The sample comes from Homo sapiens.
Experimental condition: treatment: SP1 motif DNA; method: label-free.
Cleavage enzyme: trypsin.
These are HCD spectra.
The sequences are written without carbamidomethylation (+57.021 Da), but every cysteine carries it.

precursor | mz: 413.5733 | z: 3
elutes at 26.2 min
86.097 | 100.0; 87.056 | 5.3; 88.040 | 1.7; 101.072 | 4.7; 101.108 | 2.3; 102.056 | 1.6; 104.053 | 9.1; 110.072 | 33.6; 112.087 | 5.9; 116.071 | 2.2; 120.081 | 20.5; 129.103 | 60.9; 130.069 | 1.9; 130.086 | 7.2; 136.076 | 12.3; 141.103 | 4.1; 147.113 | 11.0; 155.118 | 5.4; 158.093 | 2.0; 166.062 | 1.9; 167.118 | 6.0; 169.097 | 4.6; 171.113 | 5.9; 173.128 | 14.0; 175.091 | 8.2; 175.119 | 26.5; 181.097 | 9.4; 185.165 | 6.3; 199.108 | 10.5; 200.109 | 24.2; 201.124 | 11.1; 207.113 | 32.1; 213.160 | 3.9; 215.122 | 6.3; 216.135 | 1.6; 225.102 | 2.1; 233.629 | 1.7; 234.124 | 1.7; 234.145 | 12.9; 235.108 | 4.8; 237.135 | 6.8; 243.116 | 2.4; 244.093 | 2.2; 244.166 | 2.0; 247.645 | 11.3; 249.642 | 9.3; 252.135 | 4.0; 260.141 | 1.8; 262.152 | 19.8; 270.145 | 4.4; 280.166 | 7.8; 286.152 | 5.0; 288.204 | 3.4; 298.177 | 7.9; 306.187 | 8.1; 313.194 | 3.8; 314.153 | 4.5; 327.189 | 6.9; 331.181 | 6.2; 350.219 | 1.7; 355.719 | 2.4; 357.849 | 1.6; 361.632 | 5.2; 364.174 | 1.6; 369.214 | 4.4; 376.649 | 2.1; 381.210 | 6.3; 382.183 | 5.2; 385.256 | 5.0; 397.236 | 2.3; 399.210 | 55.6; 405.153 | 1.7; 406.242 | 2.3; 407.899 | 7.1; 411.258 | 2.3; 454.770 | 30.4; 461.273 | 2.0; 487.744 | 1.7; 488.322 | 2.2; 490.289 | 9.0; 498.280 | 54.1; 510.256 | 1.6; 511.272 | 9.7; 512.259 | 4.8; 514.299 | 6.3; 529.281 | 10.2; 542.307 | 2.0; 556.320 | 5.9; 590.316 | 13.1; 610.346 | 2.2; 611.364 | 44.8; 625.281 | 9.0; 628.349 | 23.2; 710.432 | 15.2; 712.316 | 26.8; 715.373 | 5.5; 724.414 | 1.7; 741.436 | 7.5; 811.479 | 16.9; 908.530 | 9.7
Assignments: 175.119 is y1 +R, 262.152 is y2 +S, 399.210 is y3 +H, 200.109 is y3++, 498.280 is y4 +V, 249.642 is y4++, 611.364 is y5 +L, 306.187 is y5++, 710.432 is y6 +V, 355.719 is y6++, 811.479 is y7 +T, 406.242 is y7++, 908.530 is y8 +P, 454.770 is y8++, 490.289 is y9++ +A, 260.141 is b2 +KM, 331.181 is b3 +A, 529.281 is b5 +PT, 628.349 is b6 +V, 741.436 is b7 +L, 158.093 is y1-NH3, 382.183 is y3-NH3, 397.236 is y7-H2O++, 243.116 is b2-NH3, 314.153 is b3-NH3, 511.272 is b5-H2O, 512.259 is b5-NH3, 724.414 is b7-NH3, 101.108 is a1, 407.899 is prec-NH3+++, 141.103 is int(AP-CO), 169.097 is int(AP), 171.113 is int(PT-CO), 173.128 is int(TV-CO), 181.097 is int(PT-H2O), 185.165 is int(VL-CO), 199.108 is int(PT), 201.124 is int(TV), 213.160 is int(VL), 237.135 is int(VH), 252.135 is int(APT-H2O), 270.145 is int(APT), 280.166 is int(PTV-H2O), 298.177 is int(PTV), 350.219 is int(LVH), 369.214 is int(APTV), 411.258 is int(PTVL), 86.097 is imm(L/I), 104.053 is imm(M), 110.072 is imm(H), 112.087 is imm(R-NH3)
Top hit: KMAPTVLVHSR
Conf.: confident
Modified residues: none
Chemical formula: C54H95N17O14S
Calculated mass: 1237.6965 Da
Intensity explained: 66%
Protein match: BCL-6 corepressor (BCOR, Q6W2J9)
Location: 460-470
Taxon: Homo sapiens
Precursor neutral mass: 1237.698 Da
Order not shown by the fragments: K1-M2